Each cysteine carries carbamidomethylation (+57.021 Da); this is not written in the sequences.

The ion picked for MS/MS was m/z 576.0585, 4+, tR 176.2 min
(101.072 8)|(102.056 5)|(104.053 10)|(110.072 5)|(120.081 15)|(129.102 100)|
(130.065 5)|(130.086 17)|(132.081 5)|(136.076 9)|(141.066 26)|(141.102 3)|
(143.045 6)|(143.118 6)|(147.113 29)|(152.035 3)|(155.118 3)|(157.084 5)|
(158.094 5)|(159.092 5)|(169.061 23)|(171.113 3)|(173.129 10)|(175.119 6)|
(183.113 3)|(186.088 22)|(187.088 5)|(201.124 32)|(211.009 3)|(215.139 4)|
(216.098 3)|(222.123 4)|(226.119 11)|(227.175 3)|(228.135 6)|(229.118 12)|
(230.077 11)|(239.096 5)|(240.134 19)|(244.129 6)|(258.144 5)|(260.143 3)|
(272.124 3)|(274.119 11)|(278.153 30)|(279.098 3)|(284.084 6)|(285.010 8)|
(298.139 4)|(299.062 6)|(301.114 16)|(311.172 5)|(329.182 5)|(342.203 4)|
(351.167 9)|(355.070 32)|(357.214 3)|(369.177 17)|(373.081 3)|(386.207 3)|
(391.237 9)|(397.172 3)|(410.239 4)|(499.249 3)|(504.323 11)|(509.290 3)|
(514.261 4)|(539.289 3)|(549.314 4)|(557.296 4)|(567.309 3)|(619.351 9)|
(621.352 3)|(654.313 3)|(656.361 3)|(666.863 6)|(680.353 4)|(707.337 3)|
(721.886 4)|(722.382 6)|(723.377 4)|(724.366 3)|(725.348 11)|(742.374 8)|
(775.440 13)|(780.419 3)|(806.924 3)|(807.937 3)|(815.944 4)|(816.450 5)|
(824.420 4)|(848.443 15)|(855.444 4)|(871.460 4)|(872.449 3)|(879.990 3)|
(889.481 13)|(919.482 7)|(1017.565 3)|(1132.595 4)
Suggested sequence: ANDIEKAVQSLDKNGVDLLMK
Estimated probability: 0.99
PTMs: none; Molecular formula: C98H169N27O34S; Calculated mass: 2300.2046 Da; Intensity explained: 51%; Bond coverage: 15 of 20; Source protein: Actin-related protein 2/3 complex subunit 5 (ARPC5, O15511); Position in protein: 88-108; Precursor neutral mass: 2300.205 Da; Residues the ladder does not order: A1-N2, I4-E5, V8-Q9, S10-L11, G15-V16
Ion assignments:
147.113: y1
278.153: y2
391.237: y3
504.323: y4
619.351: y5
775.440: y7
889.481: y8
1017.565: y9
509.290: y9(2+)
1132.595: y10
666.863: y12(2+)
780.419: y14(2+)
815.944: y15(2+)
879.990: y16(2+)
186.088: b2
301.114: b3
742.374: b7
129.102: y1-18
130.086: y1-17
260.143: y2-18
871.460: y8-18
872.449: y8-17
721.886: y13-18(2+)
722.382: y13-17(2+)
169.061: b2-17
284.084: b3-17
397.172: b4-17
654.313: b6-17
724.366: b7-18
725.348: b7-17
824.420: b8-17
158.094: a2
272.124: internal GVD
311.172: internal EKA-18
329.182: internal EKA
342.203: internal DLL
357.214: internal LDK
101.072: Q immonium
102.056: E immonium
104.053: M immonium
816.450: y15(2+) iso1
Likely also present: DWYDVKAPAMFNIR/3 at m/z 575.95, with y1 175.119, y4 549.314, y5 680.353, y7 848.443, y8 919.482

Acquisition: This one is from Homo sapiens. The sample: material: peripheral blood mononuclear cells; treatment: inflammatory stimulation; extract: nuclear proteins; method: Q Exactive LC-MS/MS. Proteolysis was carried out with trypsin. Spectra were acquired by HCD fragmentation.